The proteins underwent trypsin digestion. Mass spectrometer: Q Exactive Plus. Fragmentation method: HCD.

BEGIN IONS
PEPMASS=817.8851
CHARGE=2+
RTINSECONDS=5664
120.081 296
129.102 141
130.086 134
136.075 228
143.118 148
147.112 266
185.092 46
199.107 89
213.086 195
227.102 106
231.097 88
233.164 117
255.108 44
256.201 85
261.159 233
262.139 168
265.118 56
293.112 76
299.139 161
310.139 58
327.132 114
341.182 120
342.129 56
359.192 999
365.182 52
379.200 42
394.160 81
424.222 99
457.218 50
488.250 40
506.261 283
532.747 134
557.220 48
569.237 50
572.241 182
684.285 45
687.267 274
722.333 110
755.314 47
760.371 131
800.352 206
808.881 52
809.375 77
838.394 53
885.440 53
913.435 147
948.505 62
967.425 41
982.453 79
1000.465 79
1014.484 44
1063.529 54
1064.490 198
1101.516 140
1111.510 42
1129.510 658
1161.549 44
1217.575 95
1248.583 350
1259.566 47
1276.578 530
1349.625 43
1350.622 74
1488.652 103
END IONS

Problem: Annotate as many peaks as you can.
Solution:
147.112 → y1
262.139 → y2
359.192 → y3
506.261 → y4
722.333 → y6
948.505 → y8
1063.529 → y9
760.371 → y13(2+)
457.218 → b4
572.241 → b5
687.267 → b6
800.352 → b7
913.435 → b8
1000.465 → b9
1129.510 → b10
1276.578 → b11
1488.652 → b13
129.102 → y1-H2O
130.086 → y1-NH3
341.182 → y3-H2O
488.250 → y4-H2O
255.108 → b2-NH3
982.453 → b9-H2O
885.440 → a8
1101.516 → a10
1248.583 → a11
808.881 → parent-H2O(2+)
809.375 → parent-NH3(2+)
185.092 → PD-CO internal
213.086 → PD internal
120.081 → imm(F)

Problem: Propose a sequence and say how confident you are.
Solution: DRANDDLLSEFPDK
Chance of being right: 0.99
Alternatives: none in contention

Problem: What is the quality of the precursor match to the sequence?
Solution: That is an error of -1.7 ppm, since the calculated m/z is 817.8865.

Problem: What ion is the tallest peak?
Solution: The peak at m/z 359.192 is y3: the last 3 residues (PDK), charge 1+.

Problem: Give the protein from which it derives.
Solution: Disks large homolog 4 (Dlg4, Q62108), residues 545 to 558.